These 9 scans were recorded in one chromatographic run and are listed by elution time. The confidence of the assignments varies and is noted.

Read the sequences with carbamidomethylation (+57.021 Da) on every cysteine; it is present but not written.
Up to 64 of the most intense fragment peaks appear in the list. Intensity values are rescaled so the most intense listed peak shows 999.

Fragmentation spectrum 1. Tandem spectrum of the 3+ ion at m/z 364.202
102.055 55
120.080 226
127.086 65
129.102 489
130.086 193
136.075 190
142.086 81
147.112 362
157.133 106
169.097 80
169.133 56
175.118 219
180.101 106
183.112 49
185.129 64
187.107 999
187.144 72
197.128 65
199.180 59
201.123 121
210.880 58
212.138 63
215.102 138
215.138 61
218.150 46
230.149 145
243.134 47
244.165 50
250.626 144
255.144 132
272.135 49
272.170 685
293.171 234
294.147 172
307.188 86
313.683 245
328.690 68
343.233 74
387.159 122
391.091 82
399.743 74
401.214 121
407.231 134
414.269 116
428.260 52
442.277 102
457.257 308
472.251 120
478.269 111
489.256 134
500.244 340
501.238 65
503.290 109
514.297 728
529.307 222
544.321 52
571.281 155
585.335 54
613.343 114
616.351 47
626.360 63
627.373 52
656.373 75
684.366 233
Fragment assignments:
129.102 y1-H2O+
147.112 y1+
500.244 b4+
457.257 y8-CH4SO++
684.366 b6+
130.086 y1-NH3+
294.147 y2+
230.149 y2-CH4SO+
250.626 b4++
407.231 y3+
489.256 y8++
387.159 internal DRD
201.123 a2+
472.251 a4+
414.269 y4-CH4SO+
478.269 y4+
656.373 a6+
343.233 y3-CH4SO+
Suggested sequence: LDRDIALM[Oxidation]K (99%)
Modified residues: oxidation on M8; Elemental formula: C46H83N13O15S; Theoretical neutral mass: 1089.5852 Da; Source protein: Prothrombin (F2, P00734); Position in protein: 459-467

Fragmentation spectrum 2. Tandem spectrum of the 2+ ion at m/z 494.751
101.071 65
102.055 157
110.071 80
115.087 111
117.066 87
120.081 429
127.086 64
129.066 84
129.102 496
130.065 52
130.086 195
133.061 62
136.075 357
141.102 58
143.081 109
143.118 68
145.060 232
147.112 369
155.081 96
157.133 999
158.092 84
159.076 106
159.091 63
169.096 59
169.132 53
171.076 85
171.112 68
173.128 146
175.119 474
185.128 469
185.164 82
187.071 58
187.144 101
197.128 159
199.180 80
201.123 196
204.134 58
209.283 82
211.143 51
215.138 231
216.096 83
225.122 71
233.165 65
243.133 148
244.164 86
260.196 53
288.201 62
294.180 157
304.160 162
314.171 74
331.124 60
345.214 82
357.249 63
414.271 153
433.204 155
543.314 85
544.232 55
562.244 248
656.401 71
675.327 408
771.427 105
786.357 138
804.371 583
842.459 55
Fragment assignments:
157.133 a2+
804.371 y6+
175.119 y1+
185.128 b2+
675.327 y5+
562.244 y4+
304.160 y2+
102.055 imm E
433.204 y3+
786.357 y6-H2O+
158.092 y1-NH3+
314.171 b3+
544.232 y4-H2O+
Suggested sequence: ALELEQ[Deamidated]ER (95%)
Modified residues: deamidation on Q6; Elemental formula: C41H69N11O17; Theoretical neutral mass: 987.4873 Da; Source protein: Moesin (MSN, P26038); Position in protein: 372-379

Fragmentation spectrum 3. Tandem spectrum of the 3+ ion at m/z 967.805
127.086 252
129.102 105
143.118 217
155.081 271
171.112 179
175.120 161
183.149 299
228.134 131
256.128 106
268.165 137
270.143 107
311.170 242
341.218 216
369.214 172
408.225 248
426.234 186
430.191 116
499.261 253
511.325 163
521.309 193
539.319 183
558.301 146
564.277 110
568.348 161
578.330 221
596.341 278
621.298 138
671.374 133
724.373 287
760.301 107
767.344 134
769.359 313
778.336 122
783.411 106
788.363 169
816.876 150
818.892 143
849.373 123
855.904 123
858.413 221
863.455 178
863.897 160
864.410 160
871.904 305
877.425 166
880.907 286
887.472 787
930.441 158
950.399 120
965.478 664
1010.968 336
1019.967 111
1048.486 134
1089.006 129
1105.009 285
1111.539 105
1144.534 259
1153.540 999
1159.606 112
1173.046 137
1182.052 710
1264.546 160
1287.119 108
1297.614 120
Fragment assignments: nothing assigned
Suggested sequence: no confident match

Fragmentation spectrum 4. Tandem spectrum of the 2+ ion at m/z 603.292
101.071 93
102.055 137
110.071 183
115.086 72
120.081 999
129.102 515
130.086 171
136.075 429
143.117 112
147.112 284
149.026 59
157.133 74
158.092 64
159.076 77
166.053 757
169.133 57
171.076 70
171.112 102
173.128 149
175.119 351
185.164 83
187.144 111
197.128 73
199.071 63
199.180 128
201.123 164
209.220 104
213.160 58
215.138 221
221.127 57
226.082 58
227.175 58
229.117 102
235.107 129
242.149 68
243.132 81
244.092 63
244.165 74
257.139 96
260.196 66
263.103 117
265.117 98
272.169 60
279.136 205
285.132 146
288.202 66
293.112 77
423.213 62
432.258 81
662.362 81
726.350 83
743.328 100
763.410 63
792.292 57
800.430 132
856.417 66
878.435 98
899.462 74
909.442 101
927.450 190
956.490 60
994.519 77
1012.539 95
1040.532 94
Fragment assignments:
166.053 y1+
215.138 y2-CH4SO+
279.136 y2+
927.450 b8+
102.055 a1+
909.442 b8-H2O+
743.328 b6+
1012.539 a9+
1040.532 b9+
899.462 a8+
856.417 b7+
244.092 b2+
226.082 b2-H2O+
Suggested sequence: ENLDRDIALM[Oxidation] (99%)
Modified residues: oxidation on M10; Elemental formula: C49H84N14O19S; Theoretical neutral mass: 1204.5758 Da; Source protein: Prothrombin (F2, P00734); Position in protein: 457-466

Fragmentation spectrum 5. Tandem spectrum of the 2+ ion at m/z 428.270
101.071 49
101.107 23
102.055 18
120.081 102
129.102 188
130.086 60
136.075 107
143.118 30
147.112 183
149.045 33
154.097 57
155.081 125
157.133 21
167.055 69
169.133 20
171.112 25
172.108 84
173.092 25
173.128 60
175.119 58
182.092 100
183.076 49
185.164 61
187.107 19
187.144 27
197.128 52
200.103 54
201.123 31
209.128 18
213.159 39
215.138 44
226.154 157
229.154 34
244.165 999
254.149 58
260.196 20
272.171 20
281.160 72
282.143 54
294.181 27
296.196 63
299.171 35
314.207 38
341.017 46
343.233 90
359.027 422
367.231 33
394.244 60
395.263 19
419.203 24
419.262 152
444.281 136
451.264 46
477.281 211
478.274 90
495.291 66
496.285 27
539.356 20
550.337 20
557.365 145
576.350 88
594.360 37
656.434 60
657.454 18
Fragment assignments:
244.165 y2+
129.102 y1-H2O+
147.112 y1+
226.154 y2-H2O+
419.262 precursor-H2O++
557.365 y5+
444.281 y4+
182.092 b2-H2O+
343.233 y3+
172.108 a2+
281.160 b3-H2O+
495.291 b5-H2O+
296.196 internal VLT-H2O
185.164 internal VL-CO
173.128 internal TV-CO
394.244 b4-H2O+
130.086 y1-NH3+
656.434 y6+
200.103 b2+
282.143 b3-NH3+
197.128 internal VP
101.071 a1+
183.076 b2-NH3+
215.138 internal LT
213.159 internal VL
314.207 internal VLT
594.360 b6-H2O+
299.171 b3+
201.123 internal TV
143.118 internal AV-CO
187.144 internal LT-CO
171.112 internal AV
101.107 imm K
539.356 y5-H2O+
169.133 internal VP-CO
Suggested sequence: QAVLTVPK (99%)
Modified residues: none; Elemental formula: C39H70N10O11; Theoretical neutral mass: 854.5226 Da; Source protein: Pigment epithelium-derived factor (SERPINF1, P36955); Position in protein: 309-316

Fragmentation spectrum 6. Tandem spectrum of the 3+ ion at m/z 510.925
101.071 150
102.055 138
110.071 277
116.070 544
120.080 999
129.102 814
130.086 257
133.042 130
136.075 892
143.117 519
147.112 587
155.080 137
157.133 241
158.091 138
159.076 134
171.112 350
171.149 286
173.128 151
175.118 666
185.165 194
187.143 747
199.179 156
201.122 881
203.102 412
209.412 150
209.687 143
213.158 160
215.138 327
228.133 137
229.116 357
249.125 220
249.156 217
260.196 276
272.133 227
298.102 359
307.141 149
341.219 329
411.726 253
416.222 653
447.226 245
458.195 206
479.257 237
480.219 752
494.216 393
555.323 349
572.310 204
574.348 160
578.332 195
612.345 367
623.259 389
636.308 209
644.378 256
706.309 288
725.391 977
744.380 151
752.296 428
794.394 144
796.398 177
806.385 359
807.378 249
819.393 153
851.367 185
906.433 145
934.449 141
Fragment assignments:
201.122 a2+
480.219 y4+
175.118 y1+
416.222 y4-CH4SO+
229.116 b2+
110.071 imm H
479.257 b4+
636.308 y6+
572.310 y6-CH4SO+
794.394 b7+
934.449 b9-H2O+
158.091 y1-NH3+
Suggested sequence: N[Deamidated]LLHVTDTGVGM[Oxidation]TR (98%)
Modified residues: deamidation on N1 and oxidation on M12; Elemental formula: C63H107N19O23S; Theoretical neutral mass: 1529.7508 Da; Source protein: Endoplasmin (HSP90B1, P14625); Position in protein: 143-156

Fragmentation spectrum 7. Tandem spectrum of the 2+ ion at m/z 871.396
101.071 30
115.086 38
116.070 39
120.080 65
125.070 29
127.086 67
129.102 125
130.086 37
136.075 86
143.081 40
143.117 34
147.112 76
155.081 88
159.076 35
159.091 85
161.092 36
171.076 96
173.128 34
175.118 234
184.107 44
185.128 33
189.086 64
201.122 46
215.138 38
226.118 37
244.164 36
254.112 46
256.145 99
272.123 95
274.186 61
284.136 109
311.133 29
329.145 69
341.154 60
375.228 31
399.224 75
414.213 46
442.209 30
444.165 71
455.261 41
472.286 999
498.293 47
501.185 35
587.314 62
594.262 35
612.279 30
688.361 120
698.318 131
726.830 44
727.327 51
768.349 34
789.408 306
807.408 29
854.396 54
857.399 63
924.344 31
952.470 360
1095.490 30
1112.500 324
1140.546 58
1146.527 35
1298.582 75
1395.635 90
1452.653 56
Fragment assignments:
472.286 y4+
952.470 y8+
1112.500 y9+
789.408 y7+
175.118 y1+
698.318 y11++
688.361 y6+
284.136 internal PW
256.145 internal PW-CO
171.076 b2-H2O+
272.123 b3-H2O+
1395.635 y11+
155.081 internal GP
136.075 imm Y
159.091 imm W
1298.582 y10+
444.165 internal PWC
329.145 b4-H2O+
127.086 internal GP-CO
189.086 b2+
587.314 y5+
274.186 y2+
1452.653 y12+
727.327 y12++ 13C
201.122 internal TV
726.830 y12++
455.261 y4-NH3+
161.092 a2+
159.076 internal TG
768.349 y13-H2O++
173.128 internal TV-CO
612.279 b6-H2O+
442.209 internal TGPW
Suggested sequence: STTGPWCYTTDPTVR (99%)
Modified residues: only the fixed ones; Elemental formula: C75H112N20O26S; Theoretical neutral mass: 1740.7777 Da; Source protein: Prothrombin (F2, P00734); Position in protein: 163-177

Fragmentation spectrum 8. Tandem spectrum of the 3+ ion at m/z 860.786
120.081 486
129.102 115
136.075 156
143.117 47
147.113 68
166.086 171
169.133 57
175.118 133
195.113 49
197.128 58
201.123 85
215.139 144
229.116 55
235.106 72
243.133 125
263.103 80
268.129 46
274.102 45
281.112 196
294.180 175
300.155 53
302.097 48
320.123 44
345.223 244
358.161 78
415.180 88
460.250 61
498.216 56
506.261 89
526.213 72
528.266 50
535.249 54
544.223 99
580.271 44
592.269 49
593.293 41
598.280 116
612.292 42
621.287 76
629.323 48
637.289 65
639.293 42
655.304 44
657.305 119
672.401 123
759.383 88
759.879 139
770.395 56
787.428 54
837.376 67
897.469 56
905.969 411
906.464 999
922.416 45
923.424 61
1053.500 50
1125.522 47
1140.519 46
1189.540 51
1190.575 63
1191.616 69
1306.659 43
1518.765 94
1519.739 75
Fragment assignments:
120.081 imm F
905.969 y16++
345.223 y3+
294.180 internal PPV
215.139 a2+
759.879 b14++
175.118 y1+
243.133 b2+
672.401 y6+
657.305 b6+
544.223 b5+
1518.765 b14+
506.261 internal PPVPD
759.383 y13++
415.180 internal DAN[Deamidated]L
358.161 b3+
621.287 internal PPVPDD
526.213 b5-H2O+
460.250 y4+
770.395 b7+
787.428 y7+
300.155 internal AN[Deamidated]L
302.097 internal DAN[Deamidated]
639.293 b6-H2O+
Suggested sequence: IEDAN[Deamidated]LIPPVPDDKFQDLVDAVR (75%); IEDANLIPPVPDDKFQDLVDAVR picked at isotope +1 (10%)
Source protein: Thrombospondin-1 (THBS1, P07996); Position in protein: 61-83

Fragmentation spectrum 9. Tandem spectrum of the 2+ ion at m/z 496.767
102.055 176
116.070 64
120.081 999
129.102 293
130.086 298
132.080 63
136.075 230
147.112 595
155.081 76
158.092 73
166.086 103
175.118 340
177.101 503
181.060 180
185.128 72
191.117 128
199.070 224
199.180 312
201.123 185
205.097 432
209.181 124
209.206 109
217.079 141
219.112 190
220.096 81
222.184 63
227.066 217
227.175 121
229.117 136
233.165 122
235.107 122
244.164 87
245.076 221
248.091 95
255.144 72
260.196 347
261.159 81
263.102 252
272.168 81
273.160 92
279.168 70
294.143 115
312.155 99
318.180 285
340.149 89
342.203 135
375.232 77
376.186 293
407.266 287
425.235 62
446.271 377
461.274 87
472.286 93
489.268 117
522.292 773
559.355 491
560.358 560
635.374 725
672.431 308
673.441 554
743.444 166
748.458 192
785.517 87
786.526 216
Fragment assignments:
120.081 imm F
522.292 y4+
635.374 y5+
147.112 y1+
260.196 y2+
130.086 y1-NH3+
129.102 y1-H2O+
376.186 internal LDF
407.266 y3+
245.076 b2+
227.066 b2-H2O+
748.458 y6+
102.055 a1+
217.079 a2+
342.203 internal N[Deamidated]LL
489.268 internal LLDF
340.149 b3-H2O+
Suggested sequence: EN[Deamidated]LLDFIK (98%)
Modified residues: deamidation on N2; Elemental formula: C46H73N9O15; Theoretical neutral mass: 991.5226 Da; Source protein: Protein disulfide-isomerase (P4HB, P07237); Position in protein: 223-230

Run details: The sample is from Homo sapiens. The sample: material: dental calculus; extract: EDTA demineralization, FASP tryptic digest. Digestion: trypsin. The instrument was Q Exactive HF.